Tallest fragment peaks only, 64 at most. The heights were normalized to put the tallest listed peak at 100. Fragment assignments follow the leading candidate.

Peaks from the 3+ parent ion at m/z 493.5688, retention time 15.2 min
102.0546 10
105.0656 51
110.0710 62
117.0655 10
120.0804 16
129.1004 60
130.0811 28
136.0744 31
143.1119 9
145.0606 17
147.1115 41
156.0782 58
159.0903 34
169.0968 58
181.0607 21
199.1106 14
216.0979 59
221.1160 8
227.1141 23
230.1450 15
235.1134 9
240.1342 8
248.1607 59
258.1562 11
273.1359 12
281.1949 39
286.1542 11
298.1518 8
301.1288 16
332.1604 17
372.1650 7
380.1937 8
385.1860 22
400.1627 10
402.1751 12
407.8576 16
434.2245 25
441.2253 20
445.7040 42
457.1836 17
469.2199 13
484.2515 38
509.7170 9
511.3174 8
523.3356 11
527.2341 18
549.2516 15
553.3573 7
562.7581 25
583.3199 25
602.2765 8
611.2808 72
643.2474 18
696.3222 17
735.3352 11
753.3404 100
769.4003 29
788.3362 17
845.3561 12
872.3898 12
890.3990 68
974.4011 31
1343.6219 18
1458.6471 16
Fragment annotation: {"y1 +K": 147.1115, "y2 +T": 248.1607, "y4 +GE": 434.2245, "y5 +D": 549.2516, "y6 +F": 696.3222, "y7 +G": 753.3404, "y8 +H": 890.3990, "y8++": 445.7040, "y9++ +Y": 527.2341, "y10++ +A": 562.7581, "y11++ +P": 611.2808, "y11+++": 407.8576, "b2 +SG": 145.0606, "y7-H2O": 735.3352, "y8-H2O": 872.3898, "y11-H2O++": 602.2765, "b3-H2O": 240.1342, "a2": 117.0655, "internal-PA": 169.0968, "internal-YH-CO": 273.1359, "internal-YH": 301.1288, "internal-PAY": 332.1604, "internal-AYH": 372.1650, "internal-HGFD": 457.1836, "internal-PAYH": 469.2199, "E immonium": 102.0546, "H immonium": 110.0710, "F immonium": 120.0804, "Y immonium": 136.0744}
Hits: {"SGIPAYHGFDGETK": "very high, 99%"}
Modifications: none
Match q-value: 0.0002
Residues whose order the peaks leave open: S1-G2, G11-E12

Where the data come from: Proteins were subjected to digestion with trypsin.